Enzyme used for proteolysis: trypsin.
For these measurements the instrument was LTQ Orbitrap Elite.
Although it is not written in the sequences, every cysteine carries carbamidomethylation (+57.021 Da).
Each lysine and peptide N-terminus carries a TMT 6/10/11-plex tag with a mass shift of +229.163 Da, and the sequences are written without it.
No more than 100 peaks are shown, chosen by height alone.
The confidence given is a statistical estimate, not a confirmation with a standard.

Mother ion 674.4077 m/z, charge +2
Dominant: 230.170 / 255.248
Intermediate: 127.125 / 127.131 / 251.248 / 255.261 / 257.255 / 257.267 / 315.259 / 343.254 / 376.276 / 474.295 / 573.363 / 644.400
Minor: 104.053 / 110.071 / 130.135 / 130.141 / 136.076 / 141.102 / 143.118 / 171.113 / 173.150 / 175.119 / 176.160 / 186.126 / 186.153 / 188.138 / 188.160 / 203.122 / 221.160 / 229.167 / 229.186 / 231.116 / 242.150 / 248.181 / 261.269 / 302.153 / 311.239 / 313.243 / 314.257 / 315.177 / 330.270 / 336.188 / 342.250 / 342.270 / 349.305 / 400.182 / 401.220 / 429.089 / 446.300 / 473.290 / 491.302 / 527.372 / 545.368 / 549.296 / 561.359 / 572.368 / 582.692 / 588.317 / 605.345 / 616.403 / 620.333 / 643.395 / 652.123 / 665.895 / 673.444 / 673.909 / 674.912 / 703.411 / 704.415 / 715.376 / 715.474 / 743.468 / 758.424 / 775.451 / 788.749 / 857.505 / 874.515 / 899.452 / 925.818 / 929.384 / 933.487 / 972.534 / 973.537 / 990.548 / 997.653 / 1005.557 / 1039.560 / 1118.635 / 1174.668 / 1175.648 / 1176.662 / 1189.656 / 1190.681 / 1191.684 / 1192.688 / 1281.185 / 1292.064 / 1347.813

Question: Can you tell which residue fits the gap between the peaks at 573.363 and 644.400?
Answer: A difference of 71.037 is observed; it matches alanine (A), residue mass 71.037.

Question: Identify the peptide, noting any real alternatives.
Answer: LMVAVNDK (confidence 99%)

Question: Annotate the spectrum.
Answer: y1 at 376.276; y2 at 491.302; y3 at 605.345; y4 at 704.415; y5 at 775.451; y6 at 874.515; y7 at 1005.557; b1 at 343.254; b2 at 474.295; b3 at 573.363; b4 at 644.400; b5 at 743.468; b6 at 857.505; b7 at 972.534; y2-H2O at 473.290; y3-NH3 at 588.317; y5-NH3 at 758.424; a1 at 315.259; a2 at 446.300; a3 at 545.368; a4 at 616.403; a5 at 715.474; prec-NH3^2 at 665.895; prec at 1347.813; int. MVA at 302.153; int. AVND at 400.182; int. MVAV at 401.220; Imm-M at 104.053; tag ion at 230.170; reporter ion at 127.125; reporter ion at 127.131; reporter ion at 130.135; reporter ion at 130.141; b7 M+1 at 973.537